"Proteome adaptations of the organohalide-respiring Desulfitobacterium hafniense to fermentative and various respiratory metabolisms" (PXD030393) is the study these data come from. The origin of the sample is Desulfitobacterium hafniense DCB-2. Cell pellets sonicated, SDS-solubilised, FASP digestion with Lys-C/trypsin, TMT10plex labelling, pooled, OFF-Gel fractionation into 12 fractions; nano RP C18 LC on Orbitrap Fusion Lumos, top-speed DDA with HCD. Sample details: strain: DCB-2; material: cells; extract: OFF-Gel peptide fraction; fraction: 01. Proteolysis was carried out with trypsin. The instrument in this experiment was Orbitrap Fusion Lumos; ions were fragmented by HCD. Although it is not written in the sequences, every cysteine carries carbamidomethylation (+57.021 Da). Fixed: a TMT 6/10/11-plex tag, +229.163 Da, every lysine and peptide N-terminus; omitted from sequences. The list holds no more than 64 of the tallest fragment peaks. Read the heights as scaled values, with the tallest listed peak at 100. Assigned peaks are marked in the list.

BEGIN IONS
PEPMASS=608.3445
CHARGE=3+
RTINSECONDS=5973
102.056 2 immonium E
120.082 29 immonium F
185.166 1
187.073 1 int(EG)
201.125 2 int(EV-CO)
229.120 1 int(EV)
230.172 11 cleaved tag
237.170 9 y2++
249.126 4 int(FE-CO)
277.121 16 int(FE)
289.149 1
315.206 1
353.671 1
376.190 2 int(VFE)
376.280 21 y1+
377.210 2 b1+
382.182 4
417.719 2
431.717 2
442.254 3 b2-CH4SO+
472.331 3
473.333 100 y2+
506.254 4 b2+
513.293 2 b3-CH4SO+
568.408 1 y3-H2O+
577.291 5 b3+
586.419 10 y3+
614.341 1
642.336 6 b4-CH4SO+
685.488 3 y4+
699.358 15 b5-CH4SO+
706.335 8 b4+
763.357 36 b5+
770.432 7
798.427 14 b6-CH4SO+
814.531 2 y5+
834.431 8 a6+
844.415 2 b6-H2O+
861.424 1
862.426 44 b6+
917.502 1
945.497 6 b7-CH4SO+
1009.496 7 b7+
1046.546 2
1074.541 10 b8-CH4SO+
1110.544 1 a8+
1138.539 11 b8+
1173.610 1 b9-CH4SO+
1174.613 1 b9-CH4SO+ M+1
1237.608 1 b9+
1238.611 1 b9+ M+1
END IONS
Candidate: M(ox)EAEGVFEVLPK
Confidence: very high
Not ruled out: n/a
Modified residues: oxidation on M1; Calculated monoisotopic mass: 1821.9952 Da; Mass error: +9.0 ppm; Cleavages seen: 11 of 11; Organism: Desulfitobacterium hafniense; Order taken from the database: none